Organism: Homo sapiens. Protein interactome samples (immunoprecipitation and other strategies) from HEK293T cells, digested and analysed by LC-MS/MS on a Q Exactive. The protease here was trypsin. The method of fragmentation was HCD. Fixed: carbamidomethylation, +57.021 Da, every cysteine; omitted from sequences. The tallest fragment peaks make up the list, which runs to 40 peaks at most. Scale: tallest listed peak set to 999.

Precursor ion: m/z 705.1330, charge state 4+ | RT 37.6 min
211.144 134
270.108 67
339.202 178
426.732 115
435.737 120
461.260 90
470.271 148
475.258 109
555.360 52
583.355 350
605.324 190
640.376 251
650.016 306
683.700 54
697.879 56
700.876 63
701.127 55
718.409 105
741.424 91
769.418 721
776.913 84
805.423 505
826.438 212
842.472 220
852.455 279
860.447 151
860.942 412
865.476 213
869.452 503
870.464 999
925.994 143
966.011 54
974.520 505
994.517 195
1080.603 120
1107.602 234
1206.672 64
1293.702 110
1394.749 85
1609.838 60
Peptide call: RAELLGETPIQGSATSVLEFLSQKDK, 99%
Mods: none
Calculated monoisotopic mass: 2816.4920 Da
Share of listed intensity explained: 96%
Cleavages seen: 17 of 25
Measured neutral mass: 2816.503 Da
Order not shown by the fragments: R1-L4, S13-A14, S22-K26
Fragment assignments:
211.14 → int. PI
339.20 → int. PIQ
426.73 → b8-H2O²⁺
435.74 → b8²⁺
470.27 → b4
475.26 → b9-H2O²⁺
555.36 → a5
583.36 → b5
605.32 → y5
640.38 → b6
650.02 → y18³⁺
683.70 → y19³⁺
697.88 → y12²⁺
700.88 → parent-NH3⁴⁺
701.13 → parent-NH3⁴⁺+i
718.41 → y6
741.42 → a7
769.42 → b7
776.91 → y14²⁺
805.42 → y15²⁺
842.47 → a8
852.46 → b8-H2O
860.45 → y16-H2O²⁺
860.94 → y16-NH3²⁺
865.48 → y7
869.45 → y16²⁺
870.46 → b8
925.99 → y17²⁺
966.01 → y18-NH3²⁺
974.52 → y18²⁺
994.52 → y8
1080.60 → b10
1107.60 → y9
1206.67 → y10
1293.70 → y11
1394.75 → y12
1609.84 → y15